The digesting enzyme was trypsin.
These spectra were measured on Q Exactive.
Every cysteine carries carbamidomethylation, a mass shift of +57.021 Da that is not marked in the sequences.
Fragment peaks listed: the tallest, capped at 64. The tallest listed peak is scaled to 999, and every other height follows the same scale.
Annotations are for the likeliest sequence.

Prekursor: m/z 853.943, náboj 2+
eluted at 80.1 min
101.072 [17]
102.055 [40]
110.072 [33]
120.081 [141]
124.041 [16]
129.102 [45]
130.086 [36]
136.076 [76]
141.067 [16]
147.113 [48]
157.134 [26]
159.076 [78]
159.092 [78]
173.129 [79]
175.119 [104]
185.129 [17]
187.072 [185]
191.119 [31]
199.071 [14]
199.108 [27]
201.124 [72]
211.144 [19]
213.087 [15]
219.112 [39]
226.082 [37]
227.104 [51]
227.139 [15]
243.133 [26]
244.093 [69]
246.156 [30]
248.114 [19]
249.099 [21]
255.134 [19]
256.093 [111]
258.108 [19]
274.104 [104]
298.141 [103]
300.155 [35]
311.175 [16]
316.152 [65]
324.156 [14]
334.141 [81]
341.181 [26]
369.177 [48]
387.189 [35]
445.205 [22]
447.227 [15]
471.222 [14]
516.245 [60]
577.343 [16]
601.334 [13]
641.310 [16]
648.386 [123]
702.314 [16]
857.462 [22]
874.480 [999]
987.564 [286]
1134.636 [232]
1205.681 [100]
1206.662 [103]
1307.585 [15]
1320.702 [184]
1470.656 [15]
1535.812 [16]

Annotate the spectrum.
y1+ at 175.119; y2+ at 246.156; y5+ at 577.343; y6+ at 648.386; y8+ at 874.480; y9+ at 987.564; y10+ at 1134.636; y11+ at 1205.681; y12+ at 1320.702; b2+ at 187.072; b3+ at 274.104; b4+ at 387.189; y8-NH3+ at 857.462; b3-H2O+ at 256.093; b4-H2O+ at 369.177; b7-H2O+ at 702.314; a2+ at 159.076; internal-AL-CO at 157.134; internal-SL-CO at 173.129; internal-AL at 185.129; internal-AF-CO at 191.119; internal-PE-CO at 199.108; internal-SL at 201.124; internal-IP at 211.144; internal-AF at 219.112; internal-PE at 227.104; internal-PEA at 298.141; internal-LDA at 300.155; internal-SLD at 316.152; internal-DAF at 334.141; internal-LDAF at 447.227; internal-PEAFA at 516.245; imm E at 102.055; imm F at 120.081

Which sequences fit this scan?
* GESLDAFIPEAFALAR	0.99

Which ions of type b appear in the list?
b2, b3 and b4.

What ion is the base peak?
m/z: 874.480 | Ion: y8+ | Description: the last 8 residues (PEAFALAR), charge 1+

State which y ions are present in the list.
y1, y2, y5, y6, y8, y9, y10, y11 and y12.